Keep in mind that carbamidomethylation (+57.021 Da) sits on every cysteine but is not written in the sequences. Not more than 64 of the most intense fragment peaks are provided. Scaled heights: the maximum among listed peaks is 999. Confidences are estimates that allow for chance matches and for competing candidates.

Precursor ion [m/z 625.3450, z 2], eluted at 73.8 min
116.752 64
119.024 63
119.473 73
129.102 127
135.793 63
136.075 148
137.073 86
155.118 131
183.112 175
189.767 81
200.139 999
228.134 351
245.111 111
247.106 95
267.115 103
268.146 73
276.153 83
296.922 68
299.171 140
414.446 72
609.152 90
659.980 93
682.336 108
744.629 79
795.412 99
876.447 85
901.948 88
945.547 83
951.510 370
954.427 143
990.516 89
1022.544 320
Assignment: NIAGVIYKDEK
Confidence: 0.99
Other candidates: none found
Formula: C56H92N14O18
Monoisotopic mass: 1248.6714 Da
Error: +3.2 ppm
Backbone bonds with an ion: 5 of 10
Source protein: Uncharacterized protein (LOC112291947, A0A2K1JH32)
Position in protein: 146-156
Measured neutral mass: 1248.675 Da
Order not fixed by the main ion series: N1-I2, G4-V5, Y7-D9, E10-K11
Marked peaks:
* 129.102 = y1-H2O
* 136.075 = imm(Y)
* 200.139 = a2
* 228.134 = b2
* 276.153 = y2
* 299.171 = b3
* 682.336 = y5
* 795.412 = y6
* 951.510 = y8
* 1022.544 = y9

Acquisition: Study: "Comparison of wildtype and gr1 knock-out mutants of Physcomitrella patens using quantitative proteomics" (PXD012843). The material is from Physcomitrium patens. The study asks how loss of the plastid/mitochondrial glutathione reductase GR1 affects the moss proteome and redox balance. Wild-type background (redox sensor line) and gr1 knockout protonema were metabolically labelled with 15N and mixed, under low light or after 1 h of high light, with one label swap per light condition. Experimental condition: material: protonema; treatment: high light; time: 1 h; mixed genotypes: wild type background (plastid roGFP2 sensor line) and gr1 knockout. Enzymatic digestion was performed using trypsin. Acquisition: HCD on Q Exactive.